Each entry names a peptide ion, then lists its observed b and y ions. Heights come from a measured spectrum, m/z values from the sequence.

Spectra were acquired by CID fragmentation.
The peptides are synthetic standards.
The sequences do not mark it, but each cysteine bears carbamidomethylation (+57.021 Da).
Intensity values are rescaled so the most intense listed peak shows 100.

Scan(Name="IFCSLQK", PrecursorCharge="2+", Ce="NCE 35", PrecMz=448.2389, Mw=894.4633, mz_array=np.array([147.113, 261.160, 275.171, 318.163, 388.255, 391.697, 421.190, 475.287, 508.222, 621.307, 635.318, 749.365, 782.387]), intensity_array=np.array([2, 26, 2, 1, 2, 7, 7, 10, 2, 1, 100, 4, 17]), ion=["y(1)", "b(2)", "y(2)", "y(5)²⁺", "y(3)", "y(6)²⁺", "b(3)", "y(4)", "b(4)", "b(5)", "y(5)", "b(6)", "y(6)"])

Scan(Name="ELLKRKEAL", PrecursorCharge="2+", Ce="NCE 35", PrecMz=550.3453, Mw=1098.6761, mz_array=np.array([243.134, 372.740, 384.758, 429.282, 449.279, 460.277, 484.798, 485.824, 616.378, 744.473, 768.509, 857.557]), intensity_array=np.array([12, 6, 12, 47, 18, 6, 100, 53, 24, 24, 12, 18]), ion=["b(2)", "y(6)²⁺", "b(6)²⁺", "y(7)²⁺", "b(7)²⁺", "y(4)", "b(8)²⁺", "y(8)²⁺", "y(5)", "y(6)", "b(6)", "y(7)"])

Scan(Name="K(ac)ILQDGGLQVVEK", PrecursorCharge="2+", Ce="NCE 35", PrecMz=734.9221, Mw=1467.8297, mz_array=np.array([276.155, 284.197, 375.224, 397.281, 474.292, 498.280, 525.340, 536.785, 547.814, 593.327, 602.351, 640.366, 697.388, 715.435, 754.409, 772.456, 829.478, 867.493, 944.505, 995.552, 1072.563, 1094.620, 1185.647, 1193.689, 1298.731, 1322.731]), intensity_array=np.array([6, 31, 17, 24, 14, 1, 20, 1, 1, 9, 11, 21, 6, 4, 2, 12, 32, 8, 87, 10, 51, 21, 100, 19, 2, 10]), ion=["y(2)", "b(2)", "y(3)", "b(3)", "y(4)", "b(9)²⁺", "b(4)", "y(10)²⁺", "b(10)²⁺", "y(11)²⁺", "y(5)", "b(5)", "b(6)", "y(6)", "b(7)", "y(7)", "y(8)", "b(8)", "y(9)", "b(9)", "y(10)", "b(10)", "y(11)", "b(11)", "y(12)", "b(12)"])

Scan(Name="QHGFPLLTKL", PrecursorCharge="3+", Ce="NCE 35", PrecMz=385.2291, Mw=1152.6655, mz_array=np.array([132.102, 133.566, 237.668, 260.197, 284.137, 323.146, 340.679, 342.736, 361.245, 397.221, 447.745, 470.215, 474.329, 511.793, 567.267, 587.413, 680.352, 684.465]), intensity_array=np.array([9, 2, 14, 2, 27, 1, 78, 18, 26, 25, 2, 8, 100, 6, 4, 6, 7, 1]), ion=["y(1)", "b(2)²⁺", "y(4)²⁺", "y(2)", "b(5)²⁺", "b(3)", "b(6)²⁺", "y(6)²⁺", "y(3)", "b(7)²⁺", "b(8)²⁺", "b(4)", "y(4)", "b(9)²⁺", "b(5)", "y(5)", "b(6)", "y(6)"])

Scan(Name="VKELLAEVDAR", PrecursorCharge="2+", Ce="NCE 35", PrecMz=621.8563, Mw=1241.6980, mz_array=np.array([228.171, 246.156, 357.213, 361.183, 460.251, 470.297, 508.275, 572.322, 583.381, 589.294, 654.419, 660.331, 773.415, 783.461, 882.529, 886.499, 997.556, 1015.542, 1068.594]), intensity_array=np.array([13, 71, 17, 9, 15, 15, 1, 31, 44, 38, 20, 100, 59, 12, 10, 41, 84, 81, 2]), ion=["b(2)", "y(2)", "b(3)", "y(3)", "y(4)", "b(4)", "y(9)²⁺", "y(10)²⁺", "b(5)", "y(5)", "b(6)", "y(6)", "y(7)", "b(7)", "b(8)", "y(8)", "b(9)", "y(9)", "b(10)"])

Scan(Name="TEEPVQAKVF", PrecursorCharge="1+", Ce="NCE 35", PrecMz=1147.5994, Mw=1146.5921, mz_array=np.array([464.287, 556.261, 592.345, 684.320, 755.357, 788.466, 883.452, 917.509, 982.520]), intensity_array=np.array([3, 2, 2, 8, 28, 23, 15, 8, 100]), ion=["y(4)", "b(5)", "y(5)", "b(6)", "b(7)", "y(7)", "b(8)", "y(8)", "b(9)"])

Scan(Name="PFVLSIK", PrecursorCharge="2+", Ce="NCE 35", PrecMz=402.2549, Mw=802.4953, mz_array=np.array([147.113, 245.128, 260.197, 344.197, 347.229, 353.729, 457.281, 460.313, 544.313, 559.381, 706.450]), intensity_array=np.array([7, 36, 2, 13, 8, 2, 5, 20, 5, 100, 41]), ion=["y(1)", "b(2)", "y(2)", "b(3)", "y(3)", "y(6)²⁺", "b(4)", "y(4)", "b(5)", "y(5)", "y(6)"])

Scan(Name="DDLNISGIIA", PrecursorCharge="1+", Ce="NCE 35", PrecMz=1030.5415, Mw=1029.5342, mz_array=np.array([458.188, 460.277, 571.272, 573.361, 658.304, 687.404, 715.326, 800.488, 828.410, 941.494]), intensity_array=np.array([2, 2, 10, 2, 7, 2, 6, 8, 92, 100]), ion=["b(4)", "y(5)", "b(5)", "y(6)", "b(6)", "y(7)", "b(7)", "y(8)", "b(8)", "b(9)"])

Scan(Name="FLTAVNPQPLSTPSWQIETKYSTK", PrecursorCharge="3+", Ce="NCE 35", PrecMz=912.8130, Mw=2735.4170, mz_array=np.array([362.207, 485.266, 532.313, 626.351, 646.356, 685.851, 727.398, 734.378, 743.409, 784.901, 828.417, 856.441, 871.467, 933.486, 997.515, 1046.042, 1081.604, 1103.063, 1152.597, 1168.636, 1188.116, 1201.623, 1238.640, 1245.139, 1269.684, 1467.748]), intensity_array=np.array([1, 1, 5, 1, 7, 1, 2, 3, 2, 2, 4, 3, 5, 13, 3, 100, 1, 66, 18, 1, 8, 2, 13, 1, 1, 1]), ion=["b(3)", "y(8)²⁺", "b(5)", "y(5)", "b(6)", "y(11)²⁺", "y(6)", "y(12)²⁺", "b(7)", "y(13)²⁺", "y(14)²⁺", "y(7)", "b(8)", "y(16)²⁺", "y(17)²⁺", "y(18)²⁺", "b(10)", "y(19)²⁺", "y(20)²⁺", "b(11)", "y(21)²⁺", "b(21)²⁺", "y(22)²⁺", "b(22)²⁺", "b(12)", "y(12)"])

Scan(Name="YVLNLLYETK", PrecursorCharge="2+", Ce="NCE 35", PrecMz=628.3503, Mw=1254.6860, mz_array=np.array([248.160, 263.139, 376.223, 377.203, 383.721, 490.266, 497.284, 540.266, 546.819, 603.350, 653.350, 716.434, 766.435, 879.497, 880.477, 993.562, 1008.540, 1092.630, 1109.588]), intensity_array=np.array([4, 22, 6, 10, 2, 9, 8, 31, 4, 14, 30, 9, 11, 5, 27, 100, 7, 4, 10]), ion=["y(2)", "b(2)", "b(3)", "y(3)", "y(6)²⁺", "b(4)", "y(8)²⁺", "y(4)", "y(9)²⁺", "b(5)", "y(5)", "b(6)", "y(6)", "b(7)", "y(7)", "y(8)", "b(8)", "y(9)", "b(9)"])

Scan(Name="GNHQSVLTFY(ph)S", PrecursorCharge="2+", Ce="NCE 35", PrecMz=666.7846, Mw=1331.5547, mz_array=np.array([312.148, 349.080, 437.189, 492.749, 496.148, 524.221, 581.252, 597.196, 614.263, 623.290, 638.274, 710.280, 736.374, 809.348, 837.421, 896.380, 984.490, 1024.439]), intensity_array=np.array([1, 31, 4, 17, 65, 5, 3, 100, 67, 52, 12, 43, 92, 7, 55, 4, 65, 3]), ion=["b(6)²⁺", "y(2)", "b(4)", "b(9)²⁺", "y(3)", "b(5)", "y(9)²⁺", "y(4)", "b(10)²⁺", "b(6)", "y(10)²⁺", "y(5)", "b(7)", "y(6)", "b(8)", "y(7)", "b(9)", "y(8)"])

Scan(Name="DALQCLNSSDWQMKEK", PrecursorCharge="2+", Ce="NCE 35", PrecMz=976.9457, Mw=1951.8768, mz_array=np.array([300.155, 404.250, 428.214, 526.247, 535.291, 569.763, 588.245, 663.349, 683.327, 701.329, 763.342, 815.372, 827.372, 839.372, 849.429, 883.914, 902.404, 903.893, 919.432, 964.456, 989.436, 1051.488, 1104.463, 1138.520, 1252.563, 1290.542, 1365.647, 1418.600, 1525.677, 1549.641, 1653.736, 1677.736, 1806.779]), intensity_array=np.array([7, 15, 8, 3, 29, 8, 14, 12, 8, 22, 42, 19, 34, 5, 92, 59, 29, 17, 100, 32, 8, 44, 14, 54, 73, 10, 44, 7, 49, 8, 7, 3, 8]), ion=["b(3)", "y(3)", "b(4)", "y(8)²⁺", "y(4)", "y(9)²⁺", "b(5)", "y(5)", "y(11)²⁺", "b(6)", "y(12)²⁺", "b(7)", "y(13)²⁺", "b(14)²⁺", "y(6)", "y(14)²⁺", "b(8)", "b(15)²⁺", "y(15)²⁺", "y(7)", "b(9)", "y(8)", "b(10)", "y(9)", "y(10)", "b(11)", "y(11)", "b(12)", "y(12)", "b(13)", "y(13)", "b(14)", "b(15)"])

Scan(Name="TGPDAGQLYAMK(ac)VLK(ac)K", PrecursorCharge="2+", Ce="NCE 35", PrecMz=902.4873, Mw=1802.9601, mz_array=np.array([317.218, 371.156, 430.302, 442.193, 529.371, 627.273, 638.306, 653.384, 687.840, 699.476, 740.357, 744.382, 823.453, 829.435, 830.517, 851.963, 974.458, 1064.617, 1105.498, 1177.701, 1275.604, 1305.760, 1362.781, 1374.672, 1433.818, 1487.756, 1548.845, 1657.862]), intensity_array=np.array([13, 6, 20, 7, 20, 6, 2, 1, 3, 29, 19, 1, 69, 5, 34, 8, 8, 100, 11, 57, 14, 17, 60, 24, 18, 17, 3, 14]), ion=["y(2)", "b(4)", "y(3)", "b(5)", "y(4)", "b(7)", "b(12)²⁺", "y(10)²⁺", "b(13)²⁺", "y(5)", "b(8)", "b(14)²⁺", "y(14)²⁺", "b(15)²⁺", "y(6)", "y(15)²⁺", "b(10)", "y(8)", "b(11)", "y(9)", "b(12)", "y(10)", "y(11)", "b(13)", "y(12)", "b(14)", "y(13)", "b(15)"])

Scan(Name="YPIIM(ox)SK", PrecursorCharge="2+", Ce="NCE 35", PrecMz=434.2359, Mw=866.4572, mz_array=np.array([147.113, 234.145, 261.123, 304.178, 352.704, 374.207, 381.180, 494.264, 607.348, 704.401]), intensity_array=np.array([2, 4, 11, 3, 100, 4, 4, 18, 48, 23]), ion=["y(1)", "y(2)", "b(2)", "y(5)²⁺", "y(6)²⁺", "b(3)", "y(3)", "y(4)", "y(5)", "y(6)"])